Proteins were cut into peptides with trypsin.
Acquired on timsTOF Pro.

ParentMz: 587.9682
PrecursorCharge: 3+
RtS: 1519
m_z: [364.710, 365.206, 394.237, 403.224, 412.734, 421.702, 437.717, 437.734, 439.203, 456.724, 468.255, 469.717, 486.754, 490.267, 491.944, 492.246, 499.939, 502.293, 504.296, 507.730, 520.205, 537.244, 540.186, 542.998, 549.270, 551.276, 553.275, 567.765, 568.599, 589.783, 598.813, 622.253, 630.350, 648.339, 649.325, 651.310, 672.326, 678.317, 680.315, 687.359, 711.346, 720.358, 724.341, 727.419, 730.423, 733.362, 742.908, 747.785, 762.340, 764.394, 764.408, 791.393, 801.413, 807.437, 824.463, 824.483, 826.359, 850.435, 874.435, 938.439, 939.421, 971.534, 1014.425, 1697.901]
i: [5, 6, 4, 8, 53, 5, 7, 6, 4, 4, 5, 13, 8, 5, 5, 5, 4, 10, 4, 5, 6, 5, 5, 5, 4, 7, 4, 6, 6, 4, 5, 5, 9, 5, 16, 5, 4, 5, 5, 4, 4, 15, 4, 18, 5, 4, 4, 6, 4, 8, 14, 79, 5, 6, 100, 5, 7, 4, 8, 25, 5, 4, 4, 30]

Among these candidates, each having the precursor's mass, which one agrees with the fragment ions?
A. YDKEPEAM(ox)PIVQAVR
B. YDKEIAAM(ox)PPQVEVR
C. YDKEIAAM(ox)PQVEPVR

YDKEIAAM(ox)PPQVEVR (B).

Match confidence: 99%
Annotation: 403.22 = y3, 502.29 = y4, 630.35 = y5, 727.42 = y6, 824.46 = y7, 412.73 = y7++, 649.33 = b5, 720.36 = b6, 791.39 = b7, 938.44 = b8, 469.72 = b8++, 807.44 = y7-NH3, 874.44 = b8-CH4SO